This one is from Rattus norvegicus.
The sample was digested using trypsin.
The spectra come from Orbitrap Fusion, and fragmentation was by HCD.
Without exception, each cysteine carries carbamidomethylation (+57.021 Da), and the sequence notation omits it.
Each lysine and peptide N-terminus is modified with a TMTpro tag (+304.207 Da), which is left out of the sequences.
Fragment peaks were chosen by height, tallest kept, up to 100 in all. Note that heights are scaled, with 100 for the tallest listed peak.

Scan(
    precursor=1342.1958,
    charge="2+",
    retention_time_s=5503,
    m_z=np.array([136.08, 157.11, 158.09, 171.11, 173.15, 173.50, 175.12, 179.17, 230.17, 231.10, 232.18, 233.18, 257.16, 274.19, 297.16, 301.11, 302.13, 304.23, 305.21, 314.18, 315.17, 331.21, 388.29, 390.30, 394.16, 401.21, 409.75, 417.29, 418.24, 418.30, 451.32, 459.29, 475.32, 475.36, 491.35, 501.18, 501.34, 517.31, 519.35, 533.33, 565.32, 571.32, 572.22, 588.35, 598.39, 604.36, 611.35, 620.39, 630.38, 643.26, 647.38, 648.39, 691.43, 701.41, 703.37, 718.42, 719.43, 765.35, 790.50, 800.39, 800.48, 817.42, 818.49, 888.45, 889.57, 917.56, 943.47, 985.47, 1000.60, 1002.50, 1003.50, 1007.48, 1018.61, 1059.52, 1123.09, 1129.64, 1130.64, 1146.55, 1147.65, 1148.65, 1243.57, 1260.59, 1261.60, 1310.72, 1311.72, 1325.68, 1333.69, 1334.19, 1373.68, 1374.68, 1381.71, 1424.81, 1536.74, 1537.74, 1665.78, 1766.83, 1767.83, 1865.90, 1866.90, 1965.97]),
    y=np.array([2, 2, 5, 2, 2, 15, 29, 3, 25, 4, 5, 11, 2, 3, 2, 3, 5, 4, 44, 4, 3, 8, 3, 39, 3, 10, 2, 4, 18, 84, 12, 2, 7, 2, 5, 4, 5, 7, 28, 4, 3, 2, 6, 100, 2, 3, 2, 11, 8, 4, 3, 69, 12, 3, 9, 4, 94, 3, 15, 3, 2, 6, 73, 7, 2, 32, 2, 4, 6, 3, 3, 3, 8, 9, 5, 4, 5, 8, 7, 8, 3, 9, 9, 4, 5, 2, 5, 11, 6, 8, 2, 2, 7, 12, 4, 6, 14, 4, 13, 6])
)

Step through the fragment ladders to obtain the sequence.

With a charge of 2+, the precursor at m/z 1342.1958 amounts to 2682.377 Da as a neutral molecule.

Stepping through the y ions from the C-terminus, beginning from water plus a proton (19.018):
y1 175.12: +156.10 = R
y2 274.19: +99.07 = V
y3 331.21: +57.02 = G
y4 418.24: +87.03 = S
y5 517.31: +99.07 = V
y6 588.35: +71.04 = A
y7 703.37: +115.02 = D
y8 817.42: +114.05 = N
y9 888.45: +71.03 = A
y10 1002.50: +114.05 = N
y11 1059.52: +57.02 = G
y12 1146.55: +87.03 = S
y13 1260.59: +114.04 = N
y14 1373.68: +113.09 = L/I
y15 1536.74: +163.06 = Y
y16 1665.78: +129.04 = E
y17 1766.83: +101.05 = T
y18 1865.90: +99.07 = V
From the last y ion to the intact peptide (MH+): 817.48 = a gap, left open

Reading from the N-terminal end, the b series starts at a proton (1.007):
b1 418.30: +417.29 = L/I with the terminal +304.21
b2 519.35: +101.05 = T
b3 648.39: +129.04 = E
b4 719.43: +71.04 = A
b5 818.49: +99.06 = V
b6 917.56: +99.07 = V
b7 1018.61: +101.05 = T
b8 1147.65: +129.04 = E
b9 1310.72: +163.07 = Y

The matched peptide is LTEAVVTEYLNSGNANDAVSGVR, calculated mass 2682.379 Da. The ladders do not distinguish L from I.

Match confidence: 99%
Fragment ions: 136.08 imm. Y; 157.11 y1-H2O; 158.09 y1-NH3; 171.11 int(AV); 175.12 y1; 231.10 int(TE); 257.16 y2-NH3; 274.19 y2; 297.16 int(LNS-H2O); 301.11 int(AND); 302.13 int(TEA); 305.21 intact tag; 314.18 y3-NH3; 315.17 int(LNS); 331.21 y3; 390.30 a1; 394.16 int(TEY); 401.21 y4-NH3; 418.24 y4; 418.30 b1; 491.35 a2; 501.34 b2-H2O; 517.31 y5; 519.35 b2; 571.32 y6-NH3; 588.35 y6; 620.39 a3; 630.38 b3-H2O; 648.39 b3; 691.43 a4; 701.41 b4-H2O; 703.37 y7; 719.43 b4; 790.50 a5; 800.39 y8-NH3; 800.48 b5-H2O; 817.42 y8; 818.49 b5; 888.45 y9; 889.57 a6; 917.56 b6; 985.47 y10-NH3; 1000.60 b7-H2O; 1002.50 y10; 1003.50 y10 iso1; 1018.61 b7; 1059.52 y11; 1129.64 b8-H2O; 1130.64 b8-H2O iso1; 1146.55 y12; 1147.65 b8; 1148.65 b8 iso1; 1243.57 y13-NH3; 1260.59 y13; 1261.60 y13 iso1; 1310.72 b9; 1311.72 b9 iso1; 1333.69 p-NH3^2+; 1334.19 p-NH3^2+ iso1; 1373.68 y14; 1374.68 y14 iso1; 1536.74 y15; 1537.74 y15 iso1; 1665.78 y16; 1766.83 y17; 1865.90 y18